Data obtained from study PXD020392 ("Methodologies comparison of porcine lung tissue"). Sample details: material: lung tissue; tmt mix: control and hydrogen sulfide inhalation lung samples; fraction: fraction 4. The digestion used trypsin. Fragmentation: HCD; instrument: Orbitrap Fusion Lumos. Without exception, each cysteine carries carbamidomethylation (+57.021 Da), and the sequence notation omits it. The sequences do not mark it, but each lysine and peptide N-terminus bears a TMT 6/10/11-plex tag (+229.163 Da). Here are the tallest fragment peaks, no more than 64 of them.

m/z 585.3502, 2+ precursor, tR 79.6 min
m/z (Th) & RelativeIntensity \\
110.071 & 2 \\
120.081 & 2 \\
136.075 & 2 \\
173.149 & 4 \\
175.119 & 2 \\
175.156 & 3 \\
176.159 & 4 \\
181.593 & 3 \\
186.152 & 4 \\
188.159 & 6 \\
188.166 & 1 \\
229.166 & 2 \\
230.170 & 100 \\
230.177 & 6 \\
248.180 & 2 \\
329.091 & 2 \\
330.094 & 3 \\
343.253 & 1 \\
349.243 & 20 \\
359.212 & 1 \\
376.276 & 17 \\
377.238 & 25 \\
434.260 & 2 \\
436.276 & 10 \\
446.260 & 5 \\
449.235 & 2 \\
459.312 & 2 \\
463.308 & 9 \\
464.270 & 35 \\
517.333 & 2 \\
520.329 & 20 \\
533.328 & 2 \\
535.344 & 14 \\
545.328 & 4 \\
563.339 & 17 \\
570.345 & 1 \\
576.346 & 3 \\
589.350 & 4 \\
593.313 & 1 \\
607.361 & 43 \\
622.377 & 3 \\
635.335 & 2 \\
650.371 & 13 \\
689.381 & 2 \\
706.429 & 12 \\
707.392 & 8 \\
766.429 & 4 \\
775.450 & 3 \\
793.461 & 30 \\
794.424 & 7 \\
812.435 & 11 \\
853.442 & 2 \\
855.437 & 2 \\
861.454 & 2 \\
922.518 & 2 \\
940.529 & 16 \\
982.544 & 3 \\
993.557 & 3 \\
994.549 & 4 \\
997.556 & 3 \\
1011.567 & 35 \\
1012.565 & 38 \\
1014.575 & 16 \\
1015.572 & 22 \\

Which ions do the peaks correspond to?
376.276 y1 +K, 463.308 y2 +S, 520.329 y3 +G, 607.361 y4 +S, 706.429 y5 +V, 793.461 y6 +S, 377.238 b1 +F, 464.270 b2 +S, 563.339 b3 +V, 650.371 b4 +S, 707.392 b5 +G, 794.424 b6 +S, 589.350 y4-H2O, 775.450 y6-H2O, 446.260 b2-H2O, 545.328 b3-H2O, 689.381 b5-H2O, 349.243 a1, 436.276 a2, 535.344 a3, 622.377 a4, 766.429 a6, 576.346 parent-H2O²⁺, 120.081 imm(F), 230.170 whole tag

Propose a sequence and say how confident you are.
FSVSGSK 99%

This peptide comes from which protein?
AHNAK nucleoprotein (AHNAK, A0ABB5UP96), residues 439 to 445; it is shared, with other genes numbering 8.